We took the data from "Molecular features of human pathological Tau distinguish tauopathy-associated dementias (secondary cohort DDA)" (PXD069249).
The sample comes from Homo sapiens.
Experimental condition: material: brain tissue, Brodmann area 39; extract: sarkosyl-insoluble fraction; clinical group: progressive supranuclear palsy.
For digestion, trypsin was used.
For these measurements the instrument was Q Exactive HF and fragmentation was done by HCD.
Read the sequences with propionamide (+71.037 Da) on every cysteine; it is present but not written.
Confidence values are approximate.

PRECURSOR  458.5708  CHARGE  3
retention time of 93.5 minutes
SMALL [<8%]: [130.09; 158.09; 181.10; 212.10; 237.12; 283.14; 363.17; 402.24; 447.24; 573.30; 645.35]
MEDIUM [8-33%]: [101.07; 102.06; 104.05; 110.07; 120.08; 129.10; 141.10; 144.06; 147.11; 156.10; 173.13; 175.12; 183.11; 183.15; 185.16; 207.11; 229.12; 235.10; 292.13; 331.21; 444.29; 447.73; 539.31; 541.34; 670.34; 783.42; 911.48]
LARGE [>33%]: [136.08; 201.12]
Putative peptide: DIAYQLMHNIR
Assignment confidence: 0.99
Could also be: none
Mods: none | Molecular formula: C60H96N18O17S | Calculated monoisotopic mass: 1372.6922 Da | Mass error: -1.2 ppm | Matched intensity: 65% | Cleavages seen: 7 of 10 | Source protein: Alkaline phosphatase, tissue-nonspecific isozyme (ALPL, P05186) | Residues: 203-213 | Protein's organism: Homo sapiens | Neutral mass: 1372.691 Da
Fragment assignments: {"immonium Q": 101.07, "immonium M": 104.05, "immonium H": 110.07, "immonium Y": 136.08, "y1-NH3": 158.09, "y1": 175.12, "a2": 201.12, "internal-AY-CO": 207.11, "b2": 229.12, "internal-AY": 235.10, "internal-YQ": 292.13, "internal-AYQ": 363.17, "y3": 402.24, "y7-NH3++": 447.73, "y4": 539.31, "y9++": 573.30, "y5": 670.34, "y6": 783.42, "y7": 911.48}